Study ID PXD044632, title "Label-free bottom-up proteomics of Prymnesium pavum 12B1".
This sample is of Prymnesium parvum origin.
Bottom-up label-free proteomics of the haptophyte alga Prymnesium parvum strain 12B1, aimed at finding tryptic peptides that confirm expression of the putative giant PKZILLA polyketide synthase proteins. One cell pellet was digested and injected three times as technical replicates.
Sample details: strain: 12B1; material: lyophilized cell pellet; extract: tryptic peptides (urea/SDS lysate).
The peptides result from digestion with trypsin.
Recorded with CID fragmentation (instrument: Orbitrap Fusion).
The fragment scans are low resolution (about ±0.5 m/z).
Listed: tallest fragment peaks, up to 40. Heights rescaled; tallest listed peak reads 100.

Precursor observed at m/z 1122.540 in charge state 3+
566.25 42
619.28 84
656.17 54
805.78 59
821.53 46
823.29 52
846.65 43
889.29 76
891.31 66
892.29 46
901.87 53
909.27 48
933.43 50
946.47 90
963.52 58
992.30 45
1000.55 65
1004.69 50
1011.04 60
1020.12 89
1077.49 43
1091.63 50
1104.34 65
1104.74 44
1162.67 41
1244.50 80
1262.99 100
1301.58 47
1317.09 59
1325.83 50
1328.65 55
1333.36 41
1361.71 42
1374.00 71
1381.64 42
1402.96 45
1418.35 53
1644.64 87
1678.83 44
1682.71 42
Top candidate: TP[Oxidation]GHPEFGWTPGVESTTGPLGQGIGNGVGMAAAAK (doubtful) / TPGHPEFGWTP[Oxidation]GVESTTGPLGQGIGNGVGMAAAAK (doubtful)
The peaks do not settle the modification site.
Measured neutral mass: 3364.598 Da
Peak assignments, taking the likeliest candidate:
| m/z | ion |
|---|---|
| 946.47 | y11 |
| 619.28 | y7 |
| 1244.50 | y14 |
| 889.29 | y10 |
| 1374.00 | b28 2+ |
| 1301.58 | y15 |
| 1402.96 | b29 2+ |